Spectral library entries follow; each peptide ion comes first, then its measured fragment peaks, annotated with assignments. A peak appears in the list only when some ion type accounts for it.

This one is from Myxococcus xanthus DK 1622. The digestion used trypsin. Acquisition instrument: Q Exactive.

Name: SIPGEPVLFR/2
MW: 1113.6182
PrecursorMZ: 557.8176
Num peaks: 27
84.045 6 immonium E-H2O
86.097 100 immonium L/I
102.055 9 immonium E
112.087 4 immonium R-NH3
120.081 45 immonium F
127.087 7 PG-CO internal
155.081 35 PG internal
158.093 4 y1-NH3
169.134 23 PV-CO internal
173.129 56 a2
175.119 26 y1
183.113 5 b2-H2O
183.149 5 IP-CO internal
197.128 39 PV internal
201.124 12 b2
211.144 7 IP internal
227.102 6 EP internal
284.124 40 PGE internal
316.201 6 y5^2+
322.187 4 y2
435.270 4 y3
457.759 36 y8^2+
593.331 5 PGEPVL internal
631.392 55 y5
760.434 7 y6
817.459 29 y7
914.509 30 y8
Est. probability: 99%

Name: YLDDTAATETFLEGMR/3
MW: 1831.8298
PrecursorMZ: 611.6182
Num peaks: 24
136.076 100 immonium Y
155.082 9 TA-H2O internal
158.093 9 y1-NH3
173.092 9 TA internal
175.119 52 y1
201.123 19 LD-CO internal
203.102 8 TE-CO internal
213.087 9 TE-H2O internal
229.117 9 LD internal
231.097 9 TE internal
249.160 64 a2
277.155 18 b2
314.098 10 DDT-H2O internal
332.109 11 DDT internal
363.181 61 y3
403.144 8 DDTA internal
492.223 67 y4
605.307 86 y5
752.376 51 y6
853.422 55 y7
964.459 5 y8-H2O
982.460 17 y8
1065.510 10 y9-H2O
1136.534 9 y10-H2O
Est. probability: 99%